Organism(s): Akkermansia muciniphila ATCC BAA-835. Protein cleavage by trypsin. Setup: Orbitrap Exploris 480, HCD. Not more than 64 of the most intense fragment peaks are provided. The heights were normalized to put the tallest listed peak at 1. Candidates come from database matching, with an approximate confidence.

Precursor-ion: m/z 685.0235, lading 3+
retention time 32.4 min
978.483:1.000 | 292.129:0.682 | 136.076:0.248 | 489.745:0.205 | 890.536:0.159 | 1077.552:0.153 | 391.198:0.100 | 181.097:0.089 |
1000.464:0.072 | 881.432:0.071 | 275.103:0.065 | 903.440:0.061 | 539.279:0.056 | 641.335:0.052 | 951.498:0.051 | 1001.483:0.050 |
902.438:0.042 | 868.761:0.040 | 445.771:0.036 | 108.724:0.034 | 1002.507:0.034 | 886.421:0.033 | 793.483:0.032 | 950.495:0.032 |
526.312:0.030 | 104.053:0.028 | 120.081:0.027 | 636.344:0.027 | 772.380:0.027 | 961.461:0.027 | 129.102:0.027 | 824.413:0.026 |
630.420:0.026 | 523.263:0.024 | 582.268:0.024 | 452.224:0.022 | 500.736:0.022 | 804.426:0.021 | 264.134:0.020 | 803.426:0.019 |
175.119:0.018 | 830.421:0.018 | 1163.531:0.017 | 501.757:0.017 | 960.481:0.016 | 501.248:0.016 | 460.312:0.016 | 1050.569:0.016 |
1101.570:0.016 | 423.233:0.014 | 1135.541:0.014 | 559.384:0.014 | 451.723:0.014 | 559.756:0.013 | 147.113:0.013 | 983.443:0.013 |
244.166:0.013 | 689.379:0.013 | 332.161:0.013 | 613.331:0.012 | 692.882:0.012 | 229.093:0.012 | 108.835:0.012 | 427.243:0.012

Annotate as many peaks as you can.
| m/z | ion |
|---|---|
| 147.113 | y(1) +K |
| 460.312 | y(4) +SLL |
| 559.384 | y(5) +V |
| 630.420 | y(6) +A |
| 793.483 | y(7) +Y |
| 890.536 | y(8) +P |
| 445.771 | y(8)++ |
| 427.243 | b(4) |
| 526.312 | b(5) +V |
| 641.335 | b(6) +D |
| 772.380 | b(7) +M |
| 886.421 | b(8) +N |
| 1000.464 | b(9) +N |
| 500.736 | b(9)++ |
| 1163.531 | b(10) +Y |
| 582.268 | b(10)++ |
| 129.102 | y(1)-H2O |
| 983.443 | b(9)-NH3 |
| 332.161 | internal-PYA |
| 104.053 | imm M |
| 136.076 | imm Y |

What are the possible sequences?
ARQAVDMNNYPYAVSLLK, probability 99%
Another precursor seems to contribute: YQVPGGMLSNFR, charge 2, m/z 684.84; its peaks: y(1) 175.119, b(2) 292.129, b(3) 391.198, y(4) 523.263, y(5) 636.344, y(7) 824.413, y(8) 881.432, y(9) 978.483, y(10) 1077.552